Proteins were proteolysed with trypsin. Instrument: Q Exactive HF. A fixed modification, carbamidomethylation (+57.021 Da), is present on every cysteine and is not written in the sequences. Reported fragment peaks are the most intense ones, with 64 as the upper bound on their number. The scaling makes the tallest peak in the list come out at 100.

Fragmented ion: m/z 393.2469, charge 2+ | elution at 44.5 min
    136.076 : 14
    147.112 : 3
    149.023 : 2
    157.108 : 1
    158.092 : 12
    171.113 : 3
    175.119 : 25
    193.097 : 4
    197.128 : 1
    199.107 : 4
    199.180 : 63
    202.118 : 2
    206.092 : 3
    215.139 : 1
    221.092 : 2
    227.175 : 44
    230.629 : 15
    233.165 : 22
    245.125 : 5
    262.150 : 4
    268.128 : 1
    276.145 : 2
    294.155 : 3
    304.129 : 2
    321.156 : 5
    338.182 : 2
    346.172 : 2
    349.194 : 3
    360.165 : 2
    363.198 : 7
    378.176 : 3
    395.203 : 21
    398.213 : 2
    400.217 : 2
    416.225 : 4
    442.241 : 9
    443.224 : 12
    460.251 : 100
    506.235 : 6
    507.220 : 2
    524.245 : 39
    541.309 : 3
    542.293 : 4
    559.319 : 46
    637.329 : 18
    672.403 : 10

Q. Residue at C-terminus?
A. Arginine [R].

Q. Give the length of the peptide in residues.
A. Peptide length = 7 residues.

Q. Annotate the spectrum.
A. 157.108: y1-H2O+, 158.092: y1-NH3+, 171.113: PT-CO internal, 175.119: y1+, 197.128: VP internal, 199.107: PT internal, 199.180: a2+, 227.175: b2+, 230.629: y4++, 245.125: y2-NH3+, 262.150: y2+, 346.172: y3-NH3+, 363.198: y3+, 442.241: y4-H2O+, 443.224: y4-NH3+, 460.251: y4+, 541.309: y5-H2O+, 542.293: y5-NH3+, 559.319: y5+, 672.403: y6+

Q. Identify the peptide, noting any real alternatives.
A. LLVPTSR (very high, 99%)

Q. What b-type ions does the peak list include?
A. b2.

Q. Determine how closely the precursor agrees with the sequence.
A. Using the theoretical m/z of 393.2476, one obtains an error of -1.8 ppm.

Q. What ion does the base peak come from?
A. The ion y4+ gives the peak at m/z 460.251; it corresponds to the last 4 residues (PTSR), charge 1+.

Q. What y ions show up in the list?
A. y1, y2, y3, y4, y5 and y6.